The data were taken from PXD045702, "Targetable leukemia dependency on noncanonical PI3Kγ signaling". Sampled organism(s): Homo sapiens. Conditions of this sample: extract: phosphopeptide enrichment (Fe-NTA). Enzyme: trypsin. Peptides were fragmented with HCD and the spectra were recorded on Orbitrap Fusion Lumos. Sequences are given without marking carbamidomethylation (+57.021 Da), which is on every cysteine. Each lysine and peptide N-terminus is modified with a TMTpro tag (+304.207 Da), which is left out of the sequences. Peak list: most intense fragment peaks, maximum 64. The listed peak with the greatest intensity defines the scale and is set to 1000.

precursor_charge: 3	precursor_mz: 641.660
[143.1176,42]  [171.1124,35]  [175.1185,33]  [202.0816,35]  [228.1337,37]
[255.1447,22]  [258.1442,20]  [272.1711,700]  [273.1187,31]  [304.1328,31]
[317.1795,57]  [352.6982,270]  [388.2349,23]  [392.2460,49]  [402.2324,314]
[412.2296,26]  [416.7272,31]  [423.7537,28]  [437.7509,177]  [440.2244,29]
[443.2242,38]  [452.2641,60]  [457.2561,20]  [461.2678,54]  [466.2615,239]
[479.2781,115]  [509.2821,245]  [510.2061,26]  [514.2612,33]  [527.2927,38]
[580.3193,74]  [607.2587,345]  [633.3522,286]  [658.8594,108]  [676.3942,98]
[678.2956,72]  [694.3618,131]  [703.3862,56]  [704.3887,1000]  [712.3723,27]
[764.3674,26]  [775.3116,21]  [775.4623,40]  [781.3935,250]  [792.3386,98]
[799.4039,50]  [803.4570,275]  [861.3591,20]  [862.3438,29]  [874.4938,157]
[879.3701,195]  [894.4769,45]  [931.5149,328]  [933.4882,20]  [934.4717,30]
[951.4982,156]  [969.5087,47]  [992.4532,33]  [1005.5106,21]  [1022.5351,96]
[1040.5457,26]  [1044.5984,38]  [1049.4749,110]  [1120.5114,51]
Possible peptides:
1. SSPGAVAGLSNAPGT(ph)PR [99%]
Modified residues: phosphorylation on T15; Monoisotopic mass: 1921.9583 Da; Share of listed intensity explained: 76%; Bonds covered: 14 of 16; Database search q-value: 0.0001; Protein: Single-stranded DNA-binding protein 4 (SSBP4, Q9BWG4); Protein's organism: Homo sapiens; Order not fixed by the main ion series: P3-G4, G14-T15
Labelled peaks: [(143.1176, "int. AV-CO"), (171.1124, "int. AV"), (175.1185, "y1"), (202.0816, "int. SN"), (228.1337, "int. GAV"), (255.1447, "y2-NH3"), (258.1442, "int. GLS"), (272.1711, "y2"), (273.1187, "int. SNA"), (304.1328, "y5(2+)"), (392.2460, "b1"), (412.2296, "y4-H3PO4"), (461.2678, "b2-H2O"), (479.2781, "b2"), (509.2821, "y5-H3PO4"), (510.2061, "y4"), (580.3193, "y6-H3PO4"), (607.2587, "y5"), (633.3522, "b4"), (676.3942, "a5"), (678.2956, "y6"), (694.3618, "y7-H3PO4"), (704.3887, "b5"), (775.3116, "y7-NH3"), (775.4623, "a6"), (781.3935, "y8-H3PO4"), (792.3386, "y7"), (803.4570, "b6"), (861.3591, "y8-H2O"), (862.3438, "y8-NH3"), (874.4938, "b7"), (879.3701, "y8"), (894.4769, "y9-H3PO4"), (931.5149, "b8"), (951.4982, "y10-H3PO4"), (992.4532, "y9"), (1022.5351, "y11-H3PO4"), (1044.5984, "b9"), (1049.4749, "y10"), (1120.5114, "y11")]